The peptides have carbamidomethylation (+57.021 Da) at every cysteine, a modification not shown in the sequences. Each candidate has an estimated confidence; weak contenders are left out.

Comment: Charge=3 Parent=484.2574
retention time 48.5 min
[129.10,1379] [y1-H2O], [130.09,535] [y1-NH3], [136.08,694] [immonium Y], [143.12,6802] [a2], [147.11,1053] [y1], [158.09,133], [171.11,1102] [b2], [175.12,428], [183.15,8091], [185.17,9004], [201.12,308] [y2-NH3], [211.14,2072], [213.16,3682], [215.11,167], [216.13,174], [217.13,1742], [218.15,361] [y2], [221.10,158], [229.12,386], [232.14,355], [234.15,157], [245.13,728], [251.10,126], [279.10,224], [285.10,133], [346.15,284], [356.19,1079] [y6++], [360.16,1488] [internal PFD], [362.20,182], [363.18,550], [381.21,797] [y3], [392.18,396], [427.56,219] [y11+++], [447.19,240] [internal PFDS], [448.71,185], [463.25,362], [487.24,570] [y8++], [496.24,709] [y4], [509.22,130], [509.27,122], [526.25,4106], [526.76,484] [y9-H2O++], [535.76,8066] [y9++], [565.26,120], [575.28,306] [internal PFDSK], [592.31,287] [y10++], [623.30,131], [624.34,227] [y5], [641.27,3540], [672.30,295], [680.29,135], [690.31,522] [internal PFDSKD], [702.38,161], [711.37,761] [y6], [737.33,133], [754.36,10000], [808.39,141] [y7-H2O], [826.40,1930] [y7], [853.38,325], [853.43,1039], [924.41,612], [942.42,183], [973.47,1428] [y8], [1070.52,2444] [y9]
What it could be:
  GIPIPFDSKDYAK (confidence 99%)
PTMs: none
Chemical formula: C68H103N15O20
Error: -0.0 ppm
Intensity explained: 40%
Backbone bonds with an ion: 11 of 12
Protein: Uncharacterized protein (SMUL_1234, A0AA86DZI2)
Position in protein: 33-45
Neutral mass: 1449.750 Da
Looks chimeric with: LVLDYMGR, charge 2, m/z 483.76; its peaks: y1 175.12, b2 213.16, y2 232.14, y3 363.18, y4 526.25, y5 641.27, y6 754.36, y7 853.43

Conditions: Organisms in this study: Sulfurospirillum multivorans and Sulfurospirillum cavolei NBRC 109482. Experimental condition: material: cells; extract: crude extract, short SDS gel cleanup. enzyme=trypsin. Setup: Orbitrap Fusion, HCD.